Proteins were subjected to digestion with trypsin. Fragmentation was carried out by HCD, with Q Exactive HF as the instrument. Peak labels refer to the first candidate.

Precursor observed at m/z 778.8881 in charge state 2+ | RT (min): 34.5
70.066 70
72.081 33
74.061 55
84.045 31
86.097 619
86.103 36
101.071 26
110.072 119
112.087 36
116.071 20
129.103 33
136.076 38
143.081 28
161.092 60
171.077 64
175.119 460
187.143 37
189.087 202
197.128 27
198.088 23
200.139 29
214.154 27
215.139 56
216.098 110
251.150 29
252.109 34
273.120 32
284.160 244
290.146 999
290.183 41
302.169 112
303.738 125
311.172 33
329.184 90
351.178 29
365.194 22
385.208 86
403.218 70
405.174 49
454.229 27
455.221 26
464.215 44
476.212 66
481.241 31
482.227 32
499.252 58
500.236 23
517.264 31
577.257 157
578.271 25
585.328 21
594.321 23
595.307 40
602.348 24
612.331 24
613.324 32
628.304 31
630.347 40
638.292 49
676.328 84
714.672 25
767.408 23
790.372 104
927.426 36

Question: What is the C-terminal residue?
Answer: The residue is arginine (R).

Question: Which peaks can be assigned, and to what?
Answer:
Imm-V	72.081
a_1+	74.061
Imm-L/I	86.097
Imm-H	110.072
Imm-R-NH3	112.087
a_2+	161.092
b_2-H2O+	171.077
y_1+	175.119
LT-CO internal	187.143
b_2+	189.087
LT-H2O internal	197.128
TN-H2O internal	198.088
LT internal	215.139
TN internal	216.098
LH internal	251.150
HN internal	252.109
y_2-NH3+	273.120
b_3-H2O+	284.160
y_2+	290.146
b_3+	302.169
LTN-H2O internal	311.172
LTN internal	329.184
HNV internal	351.178
NLH internal	365.194
b_4-H2O+	385.208
b_4+	403.218
y_3+	405.174
y_8++	464.215
y_4+	476.212
b_5-H2O+	499.252
b_5-NH3+	500.236
b_5+	517.264
y_5+	577.257
a_6+	602.348
b_6-H2O+	612.331
b_6-NH3+	613.324
y_11++	628.304
b_6+	630.347
y_6+	676.328
b_7+	767.408
y_7+	790.372
y_8+	927.426

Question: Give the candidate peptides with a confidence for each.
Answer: TSLTNLHNVTADDR
Confidence: confident